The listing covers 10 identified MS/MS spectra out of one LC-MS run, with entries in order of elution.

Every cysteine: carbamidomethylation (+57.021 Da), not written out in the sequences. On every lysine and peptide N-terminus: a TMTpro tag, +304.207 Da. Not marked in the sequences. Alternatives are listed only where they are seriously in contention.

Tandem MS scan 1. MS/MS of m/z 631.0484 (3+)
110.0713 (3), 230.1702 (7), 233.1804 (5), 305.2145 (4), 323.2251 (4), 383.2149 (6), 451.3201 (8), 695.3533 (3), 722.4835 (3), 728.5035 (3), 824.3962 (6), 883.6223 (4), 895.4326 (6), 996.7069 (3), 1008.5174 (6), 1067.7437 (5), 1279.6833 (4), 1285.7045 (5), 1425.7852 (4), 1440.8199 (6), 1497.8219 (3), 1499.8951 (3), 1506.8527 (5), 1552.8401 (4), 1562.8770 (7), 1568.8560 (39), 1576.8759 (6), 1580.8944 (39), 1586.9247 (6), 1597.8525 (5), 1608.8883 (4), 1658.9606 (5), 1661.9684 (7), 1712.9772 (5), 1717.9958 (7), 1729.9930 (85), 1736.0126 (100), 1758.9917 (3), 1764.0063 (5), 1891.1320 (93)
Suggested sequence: SSSEEALKK, highly likely, 90%
Modifications: only the fixed ones
Precursor error: -0.5 ppm
Protein: Anamorsin (Ciapin1, Q5XID1)
Precursor neutral mass: 1890.123 Da
Labelled peaks: 1891.13: precursor | 451.32: y1 | 895.43: b6 | 824.40: b5 | 1440.82: b8 | 1008.52: b7 | 1067.74: y4 | 305.21: intact tag | 883.62: y2 | 695.35: b4 | 996.71: y3 | 1499.90: y8

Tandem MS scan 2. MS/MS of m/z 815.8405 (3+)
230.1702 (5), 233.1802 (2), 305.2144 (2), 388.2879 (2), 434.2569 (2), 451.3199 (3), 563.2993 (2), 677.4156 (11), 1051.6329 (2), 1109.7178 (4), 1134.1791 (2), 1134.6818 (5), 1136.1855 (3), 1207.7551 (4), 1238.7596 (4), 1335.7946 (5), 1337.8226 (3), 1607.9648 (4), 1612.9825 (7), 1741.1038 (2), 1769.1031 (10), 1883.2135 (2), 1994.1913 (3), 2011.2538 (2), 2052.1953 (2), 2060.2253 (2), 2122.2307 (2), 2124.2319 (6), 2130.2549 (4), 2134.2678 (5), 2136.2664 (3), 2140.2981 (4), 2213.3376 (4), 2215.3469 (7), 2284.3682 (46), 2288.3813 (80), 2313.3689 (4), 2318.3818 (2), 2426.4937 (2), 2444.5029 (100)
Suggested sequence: EEIKVEKPEK, highly likely, 90%
Modifications: only the fixed ones
Precursor error: +0.0 ppm
Protein: Neurofilament medium polypeptide (Nefm, P12839)
Precursor neutral mass: 2444.500 Da
Labelled peaks: 677.42: y3 | 1769.10: b7 | 1109.72: y4 | 1207.76: b5 | 1238.76: y5 | 1337.82: y6 | 451.32: y1 | 305.21: intact tag | 563.30: b2 | 1741.10: a7 | 434.26: b1 | 1883.21: y8

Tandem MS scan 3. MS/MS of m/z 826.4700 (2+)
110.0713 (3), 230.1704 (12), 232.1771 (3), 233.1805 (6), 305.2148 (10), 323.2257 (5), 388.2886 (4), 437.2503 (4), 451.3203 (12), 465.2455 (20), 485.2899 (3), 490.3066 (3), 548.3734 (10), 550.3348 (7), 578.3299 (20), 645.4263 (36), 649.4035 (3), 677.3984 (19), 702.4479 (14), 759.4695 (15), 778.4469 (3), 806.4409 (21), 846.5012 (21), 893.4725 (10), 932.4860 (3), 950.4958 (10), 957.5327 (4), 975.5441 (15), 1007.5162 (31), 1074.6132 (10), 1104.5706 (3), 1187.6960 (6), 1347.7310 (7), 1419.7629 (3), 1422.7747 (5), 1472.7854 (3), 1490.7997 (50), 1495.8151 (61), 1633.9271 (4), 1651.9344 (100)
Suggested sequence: CIVESGGPPK, almost certain, 99%
Modifications: only the fixed ones
Precursor error: -0.3 ppm
Protein: Neogenin (Neo1, P97603)
Precursor neutral mass: 1650.925 Da
Labelled peaks: 1651.93: precursor | 645.43: y3 | 1007.52: b7 | 806.44: b4 | 846.50: y6 | 465.25: b1 | 578.33: b2 | 677.40: b3 | 975.54: y7 | 759.47: y5 | 702.45: y4 | 451.32: y1 | 950.50: b6 | 1074.61: y8 | 305.21: intact tag | 893.47: b5 | 548.37: y2 | 550.33: a2 | 1187.70: y9 | 957.53: y7-H2O | 437.25: a1 | 1104.57: b8 | 778.45: a4 | 649.40: a3 | 932.49: b6-H2O

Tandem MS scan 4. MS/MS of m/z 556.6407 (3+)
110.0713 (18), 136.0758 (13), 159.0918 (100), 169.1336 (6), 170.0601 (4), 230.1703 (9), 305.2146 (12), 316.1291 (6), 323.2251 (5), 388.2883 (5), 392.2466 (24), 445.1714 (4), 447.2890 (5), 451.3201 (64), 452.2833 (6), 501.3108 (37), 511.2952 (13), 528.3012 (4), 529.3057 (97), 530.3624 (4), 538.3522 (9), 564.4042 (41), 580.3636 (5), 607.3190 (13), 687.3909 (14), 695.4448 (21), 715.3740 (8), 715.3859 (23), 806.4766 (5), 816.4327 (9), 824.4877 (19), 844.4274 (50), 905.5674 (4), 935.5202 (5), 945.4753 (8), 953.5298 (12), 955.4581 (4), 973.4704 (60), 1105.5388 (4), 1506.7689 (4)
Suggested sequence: SHWEEMLK, almost certain, 99%
Modifications: only the fixed ones
Precursor error: +0.3 ppm
Protein: Synaptotagmin-13 (Syt13, Q925B5)
Precursor neutral mass: 1666.900 Da
Labelled peaks: 159.09: imm W | 529.31: b2 | 451.32: y1 | 973.47: b5 | 844.43: b4 | 564.40: y2 | 501.31: a2 | 392.25: b1 | 715.39: b3 | 695.44: y3 | 824.49: y4 | 110.07: imm H | 687.39: a3 | 511.30: b2-H2O | 953.53: y5 | 305.21: intact tag | 816.43: a4 | 945.48: a5 | 316.13: WE internal | 806.48: y4-H2O | 935.52: y5-H2O | 445.17: WEE internal | 955.46: b5-H2O

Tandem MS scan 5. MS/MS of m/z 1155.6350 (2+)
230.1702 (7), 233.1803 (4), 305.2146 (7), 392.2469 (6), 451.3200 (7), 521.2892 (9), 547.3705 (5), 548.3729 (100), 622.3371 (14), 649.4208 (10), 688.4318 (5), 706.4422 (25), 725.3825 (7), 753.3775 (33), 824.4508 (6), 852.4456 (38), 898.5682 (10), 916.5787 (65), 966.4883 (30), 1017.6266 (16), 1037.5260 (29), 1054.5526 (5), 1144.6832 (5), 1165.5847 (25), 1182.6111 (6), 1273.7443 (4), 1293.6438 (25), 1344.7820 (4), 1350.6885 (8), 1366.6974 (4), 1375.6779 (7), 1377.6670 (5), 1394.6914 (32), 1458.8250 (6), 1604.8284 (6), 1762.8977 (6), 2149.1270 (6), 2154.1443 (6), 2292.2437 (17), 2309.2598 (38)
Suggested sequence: SETMVNAQQTPLGTPK, almost certain, 99%
Modifications: only the fixed ones
Precursor error: +0.4 ppm
Protein: Paralemmin-1 (Palm, Q920Q0)
Precursor neutral mass: 2309.255 Da
Labelled peaks: 548.37: y2 | 916.58: y6 | 852.45: b5 | 753.38: b4 | 1394.69: b10 | 966.49: b6 | 1037.53: b7 | 706.44: y4 | 1165.58: b8 | 1293.64: b9 | 1017.63: y7 | 622.34: b3 | 649.42: y3 | 898.57: y6-H2O | 521.29: b2 | 451.32: y1 | 725.38: a4 | 305.21: intact tag | 392.25: b1 | 1762.90: b14 | 1604.83: b12 | 1458.83: y11 | 824.45: a5 | 1377.67: b10-NH3 | 688.43: y4-H2O | 1344.78: y10 | 1273.74: y9 | 1366.70: a10

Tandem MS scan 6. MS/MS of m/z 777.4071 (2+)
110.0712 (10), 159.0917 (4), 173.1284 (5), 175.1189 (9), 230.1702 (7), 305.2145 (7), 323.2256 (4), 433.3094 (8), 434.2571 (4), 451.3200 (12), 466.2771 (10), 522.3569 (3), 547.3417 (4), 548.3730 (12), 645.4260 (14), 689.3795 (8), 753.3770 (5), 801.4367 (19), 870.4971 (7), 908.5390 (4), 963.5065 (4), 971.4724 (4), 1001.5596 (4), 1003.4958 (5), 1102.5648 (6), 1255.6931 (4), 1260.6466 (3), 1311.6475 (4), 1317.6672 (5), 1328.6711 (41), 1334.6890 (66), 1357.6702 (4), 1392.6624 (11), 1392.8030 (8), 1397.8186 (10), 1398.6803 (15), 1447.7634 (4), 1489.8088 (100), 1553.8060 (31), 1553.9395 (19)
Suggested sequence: M[Oxidation]VSDIAGAWQR, highly likely, 90%
Modifications: oxidation on M1
Precursor error: +0.3 ppm
Protein: Actinin alpha 2 (Actn2, A0A8I6ARF4)
Precursor neutral mass: 1552.800 Da
Labelled peaks: 1553.81: precursor | 801.44: y7 | 175.12: y1 | 689.38: b4-CH4SO | 305.21: intact tag | 1102.56: y10 | 1003.50: y9 | 753.38: b4 | 159.09: imm W | 1001.56: b8-CH4SO
Apparently also in the isolation window: LASQGDSIGSQLGPIHPPPR [z=3] - 466.28: y4 | 870.50: y8 | 963.51: b7 | 1255.69: y12

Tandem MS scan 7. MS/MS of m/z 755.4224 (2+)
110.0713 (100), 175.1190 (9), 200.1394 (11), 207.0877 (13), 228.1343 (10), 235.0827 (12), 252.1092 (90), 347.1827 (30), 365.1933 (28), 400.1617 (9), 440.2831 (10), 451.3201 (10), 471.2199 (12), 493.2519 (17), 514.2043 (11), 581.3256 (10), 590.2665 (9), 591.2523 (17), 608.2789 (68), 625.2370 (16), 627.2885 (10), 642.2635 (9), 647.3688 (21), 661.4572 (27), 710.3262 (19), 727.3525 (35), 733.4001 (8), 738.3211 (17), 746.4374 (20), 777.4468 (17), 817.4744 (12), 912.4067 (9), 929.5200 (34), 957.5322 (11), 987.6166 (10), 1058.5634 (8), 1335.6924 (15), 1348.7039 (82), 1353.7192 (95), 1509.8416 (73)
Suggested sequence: FEPVPAQYVR, highly likely, 90%
Modifications: only the fixed ones
Precursor error: -0.6 ppm
Protein: Neuropilin-2 (Nrp2, O35276)
Precursor neutral mass: 1508.830 Da
Labelled peaks: 1509.84: precursor | 929.52: y8 | 777.45: b4 | 581.33: b2 | 175.12: y1 | 1058.56: y9 | 733.40: y6

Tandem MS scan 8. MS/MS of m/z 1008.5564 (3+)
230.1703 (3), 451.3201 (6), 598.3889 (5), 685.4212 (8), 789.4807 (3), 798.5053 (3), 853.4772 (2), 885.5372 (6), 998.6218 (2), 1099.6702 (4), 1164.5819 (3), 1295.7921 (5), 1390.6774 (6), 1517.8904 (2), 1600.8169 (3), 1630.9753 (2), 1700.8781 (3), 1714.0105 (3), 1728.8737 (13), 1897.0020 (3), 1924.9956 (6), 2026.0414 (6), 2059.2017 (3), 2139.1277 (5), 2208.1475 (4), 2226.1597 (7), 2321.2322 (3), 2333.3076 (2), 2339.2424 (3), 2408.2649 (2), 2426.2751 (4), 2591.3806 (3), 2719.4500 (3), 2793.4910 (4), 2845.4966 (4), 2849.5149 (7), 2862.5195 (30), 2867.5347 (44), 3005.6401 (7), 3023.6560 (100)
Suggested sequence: QEESTERPEPIQPVTLSLSFK, almost certain, 99%
Modifications: only the fixed ones
Precursor error: +0.1 ppm
Protein: Selenocysteine-specific elongation factor (Eefsec, A0A8I6AN39)
Precursor neutral mass: 3022.647 Da
Labelled peaks: 3023.66: precursor | 1728.87: b12 | 685.42: y3 | 2226.16: b17 | 451.32: y1 | 885.54: y5 | 1390.68: b9 | 1925.00: b14 | 2026.04: b15 | 1295.79: y9 | 598.39: y2 | 2139.13: b16 | 2426.28: b19 | 1099.67: y7 | 2208.15: b17-H2O | 798.51: y4 | 1600.82: b11 | 2591.38: y20 | 1700.88: a12 | 2321.23: b18-H2O | 1897.00: a14 | 1164.58: b7 | 2339.24: b18 | 2333.31: y18 | 998.62: y6 | 2408.26: b19-H2O

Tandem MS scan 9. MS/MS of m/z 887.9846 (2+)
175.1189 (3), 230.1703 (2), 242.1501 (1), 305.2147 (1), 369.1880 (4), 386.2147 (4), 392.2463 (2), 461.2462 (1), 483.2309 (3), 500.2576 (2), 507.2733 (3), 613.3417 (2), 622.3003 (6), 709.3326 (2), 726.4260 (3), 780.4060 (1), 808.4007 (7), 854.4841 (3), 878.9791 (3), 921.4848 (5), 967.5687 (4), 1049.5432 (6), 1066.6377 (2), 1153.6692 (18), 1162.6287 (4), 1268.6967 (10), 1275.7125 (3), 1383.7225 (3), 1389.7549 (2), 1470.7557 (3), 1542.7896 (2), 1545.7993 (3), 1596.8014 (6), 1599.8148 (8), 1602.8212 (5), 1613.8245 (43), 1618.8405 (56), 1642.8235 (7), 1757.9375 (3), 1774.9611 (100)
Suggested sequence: SDDSVIQLLNPNR, almost certain, 99%
Modifications: only the fixed ones
Precursor error: +0.0 ppm
Protein: Cell adhesion molecule 1 (Cadm1, Q6AYP5)
Precursor neutral mass: 1773.955 Da
Labelled peaks: 1774.96: precursor | 1153.67: y10 | 1268.70: y11 | 808.40: b5 | 622.30: b3 | 1049.54: b7 | 921.48: b6 | 386.21: y3 | 369.19: y3-NH3 | 1162.63: b8 | 967.57: y8 | 1383.72: y12 | 854.48: y7 | 878.98: precursor-H2O++ | 483.23: y4-NH3 | 507.27: b2 | 1275.71: b9 | 175.12: y1 | 726.43: y6 | 709.33: b4 | 1389.75: b10 | 500.26: y4 | 1066.64: y9 | 392.25: b1 | 613.34: y5 | 780.41: a5 | 305.21: intact tag

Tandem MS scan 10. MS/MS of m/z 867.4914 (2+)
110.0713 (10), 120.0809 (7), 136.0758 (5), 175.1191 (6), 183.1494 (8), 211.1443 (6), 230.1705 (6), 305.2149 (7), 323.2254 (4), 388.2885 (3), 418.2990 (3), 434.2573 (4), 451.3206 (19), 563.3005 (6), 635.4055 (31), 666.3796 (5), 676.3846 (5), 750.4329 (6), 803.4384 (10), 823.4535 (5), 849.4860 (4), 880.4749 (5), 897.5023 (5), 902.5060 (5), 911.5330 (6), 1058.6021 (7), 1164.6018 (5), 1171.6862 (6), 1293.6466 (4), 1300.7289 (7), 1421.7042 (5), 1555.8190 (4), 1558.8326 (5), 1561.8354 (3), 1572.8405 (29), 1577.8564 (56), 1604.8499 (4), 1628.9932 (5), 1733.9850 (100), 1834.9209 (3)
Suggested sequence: EEIFGPVQEILR, almost certain, 99%
Modifications: only the fixed ones
Precursor error: -0.1 ppm
Protein: Retinal dehydrogenase 2 (Aldh1a2, Q63639)
Precursor neutral mass: 1732.968 Da
Labelled peaks: 1733.99: precursor | 1058.60: y9 | 305.21: intact tag | 1300.73: y11 | 120.08: imm F | 175.12: y1 | 911.53: y8 | 1171.69: y10 | 563.30: b2 | 880.47: b5 | 676.38: b3 | 823.45: b4 | 434.26: b1

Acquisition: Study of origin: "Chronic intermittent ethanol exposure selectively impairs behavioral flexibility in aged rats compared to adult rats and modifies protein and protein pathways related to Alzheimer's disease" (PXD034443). Taxonomy: Rattus norvegicus. Sample conditions: material: hippocampus; time: young adult (8 weeks old at start); tmt mix: ethanol gavage and water gavage rats; fraction: 3. Proteolysis: trypsin. Note that the instrument was Q Exactive HF.